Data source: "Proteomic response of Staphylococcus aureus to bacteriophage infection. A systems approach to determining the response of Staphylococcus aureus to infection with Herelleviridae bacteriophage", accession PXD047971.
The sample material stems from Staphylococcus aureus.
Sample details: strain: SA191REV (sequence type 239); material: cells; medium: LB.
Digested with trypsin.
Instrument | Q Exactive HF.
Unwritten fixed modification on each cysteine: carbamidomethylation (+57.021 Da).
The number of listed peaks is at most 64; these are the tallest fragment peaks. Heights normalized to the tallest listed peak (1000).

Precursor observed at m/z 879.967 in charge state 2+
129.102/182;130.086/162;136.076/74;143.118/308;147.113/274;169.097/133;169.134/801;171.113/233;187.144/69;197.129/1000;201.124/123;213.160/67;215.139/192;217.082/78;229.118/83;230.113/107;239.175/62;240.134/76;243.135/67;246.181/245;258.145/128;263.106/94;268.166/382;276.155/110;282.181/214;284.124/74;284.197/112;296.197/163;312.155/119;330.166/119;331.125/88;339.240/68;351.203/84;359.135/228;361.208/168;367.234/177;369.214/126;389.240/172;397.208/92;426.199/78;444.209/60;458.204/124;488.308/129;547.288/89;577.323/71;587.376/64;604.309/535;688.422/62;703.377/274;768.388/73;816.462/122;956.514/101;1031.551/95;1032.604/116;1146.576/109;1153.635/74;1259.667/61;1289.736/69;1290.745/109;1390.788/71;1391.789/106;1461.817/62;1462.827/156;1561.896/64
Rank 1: GIITDLDNTLVGWDVK
Certainty: 99%
Lower-ranked matches: n/a
Share of listed intensity explained: 39%; Bonds covered: 12 of 15
Peak assignments:
  129.102 y1-H2O
  130.086 y1-NH3
  143.118 a2
  147.113 y1
  171.113 b2
  246.181 y2
  284.197 b3
  312.155 int. ITD-H2O
  330.166 int. ITD
  331.125 int. DNT
  359.135 int. GWD
  361.208 y3
  367.234 b4-H2O
  444.209 int. LDNT
  458.204 int. VGWD
  547.288 y4
  604.309 y5
  703.377 y6
  816.462 y7
  1031.551 y9
  1146.576 y10
  1259.667 y11
Likely also present: VPVATGSLTELTVVLEK/2 at m/z 878.50, with b2 197.129, y2 276.155, b3 296.197, y3 389.240, y4 488.308, y5 587.376, y6 688.422